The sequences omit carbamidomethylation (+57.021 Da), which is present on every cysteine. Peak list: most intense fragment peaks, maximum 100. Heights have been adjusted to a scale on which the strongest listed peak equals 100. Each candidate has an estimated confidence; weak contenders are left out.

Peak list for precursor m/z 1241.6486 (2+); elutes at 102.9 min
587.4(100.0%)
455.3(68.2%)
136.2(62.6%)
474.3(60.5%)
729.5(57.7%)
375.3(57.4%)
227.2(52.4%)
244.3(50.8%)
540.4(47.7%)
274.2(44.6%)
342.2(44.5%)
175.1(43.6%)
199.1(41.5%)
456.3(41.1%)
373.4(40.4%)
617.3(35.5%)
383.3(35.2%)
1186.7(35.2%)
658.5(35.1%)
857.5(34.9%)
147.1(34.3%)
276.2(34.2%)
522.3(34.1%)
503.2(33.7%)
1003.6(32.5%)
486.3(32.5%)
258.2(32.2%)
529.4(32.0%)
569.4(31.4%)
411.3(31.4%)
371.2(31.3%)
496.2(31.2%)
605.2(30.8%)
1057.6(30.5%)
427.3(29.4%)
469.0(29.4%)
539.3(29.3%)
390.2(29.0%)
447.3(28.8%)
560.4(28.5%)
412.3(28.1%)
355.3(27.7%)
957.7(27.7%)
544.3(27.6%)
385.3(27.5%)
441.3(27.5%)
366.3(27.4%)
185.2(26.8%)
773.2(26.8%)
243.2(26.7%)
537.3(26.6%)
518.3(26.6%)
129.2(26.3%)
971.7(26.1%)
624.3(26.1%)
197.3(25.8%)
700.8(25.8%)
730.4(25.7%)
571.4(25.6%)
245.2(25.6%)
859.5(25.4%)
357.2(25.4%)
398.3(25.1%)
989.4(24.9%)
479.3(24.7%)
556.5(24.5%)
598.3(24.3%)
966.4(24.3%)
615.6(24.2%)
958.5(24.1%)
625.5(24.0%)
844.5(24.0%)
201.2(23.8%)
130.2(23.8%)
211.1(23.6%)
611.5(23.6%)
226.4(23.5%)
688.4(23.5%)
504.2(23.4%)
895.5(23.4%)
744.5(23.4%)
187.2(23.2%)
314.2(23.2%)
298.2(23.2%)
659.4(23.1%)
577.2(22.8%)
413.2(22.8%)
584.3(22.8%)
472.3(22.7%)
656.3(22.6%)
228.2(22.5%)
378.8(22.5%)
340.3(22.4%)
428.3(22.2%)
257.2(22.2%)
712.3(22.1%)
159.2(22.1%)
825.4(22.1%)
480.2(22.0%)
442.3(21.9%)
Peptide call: LTYTGSLGEVM[+15.9949]QESIQAALTVVR - 99%
PTMs: oxidation on M11 | Chemical formula: C107H180N28O37S | Explained intensity: 25% | Backbone bonds with an ion: 11 of 22 | Observed mass: 2481.283 Da
Peaks accounted for: 175.1: y1, 274.2: y2, 373.4: y3, 474.3: y4, 587.4: y5, 658.5: y6, 729.5: y7, 857.5: y8, 1057.6: y10, 1186.7: y11, 479.3: b4, 257.2: y2-NH3, 355.3: y3-H2O, 518.3: b5-H2O, 605.2: b6-H2O, 1003.6: b10-H2O, 187.2: a2, 136.2: imm(Y), 730.4: y7 isotope

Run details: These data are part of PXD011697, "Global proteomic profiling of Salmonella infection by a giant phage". Recorded for this sample: organism: Salmonella enterica serovar Typhimurium; material: cells; medium: M9CA medium with glucose. The enzyme used for digestion was trypsin. MS instrument: Orbitrap Fusion Lumos. MS2 resolution: low (0.5 m/z tolerance).